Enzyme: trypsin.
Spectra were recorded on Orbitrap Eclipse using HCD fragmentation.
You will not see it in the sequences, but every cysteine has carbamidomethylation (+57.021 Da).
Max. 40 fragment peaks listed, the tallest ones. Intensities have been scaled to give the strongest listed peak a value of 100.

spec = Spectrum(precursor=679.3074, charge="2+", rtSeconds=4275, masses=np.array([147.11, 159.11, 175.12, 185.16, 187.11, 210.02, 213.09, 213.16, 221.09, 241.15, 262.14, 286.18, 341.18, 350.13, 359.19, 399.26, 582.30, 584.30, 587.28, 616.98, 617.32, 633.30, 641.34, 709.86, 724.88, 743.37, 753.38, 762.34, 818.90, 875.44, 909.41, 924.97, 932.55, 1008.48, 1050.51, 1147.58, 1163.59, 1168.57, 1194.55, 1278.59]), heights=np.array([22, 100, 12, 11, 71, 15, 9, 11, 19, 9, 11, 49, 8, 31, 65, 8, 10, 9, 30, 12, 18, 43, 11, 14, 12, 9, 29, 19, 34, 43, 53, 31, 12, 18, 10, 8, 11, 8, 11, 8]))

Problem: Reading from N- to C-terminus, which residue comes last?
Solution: Arginine, i.e. R.

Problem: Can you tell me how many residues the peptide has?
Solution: 11 residues.

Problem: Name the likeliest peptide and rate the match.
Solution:
#1 YGEVFEPTMER (confidence 99%)

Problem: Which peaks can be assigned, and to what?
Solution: 175.12 y1, 221.09 b2, 350.13 b3, 633.30 y5, 762.34 y6, 909.41 y7, 1008.48 y8, 1194.55 y10
Looks chimeric with: SVVLMSHLGRPDGVPMPDK, 3+, precursor 679.02. Ions: 147.11 y1, 187.11 b2, 262.14 y2, 286.18 b3, 359.19 y3, 399.26 b4, 587.28 y5, 743.37 y7, 1168.57 y11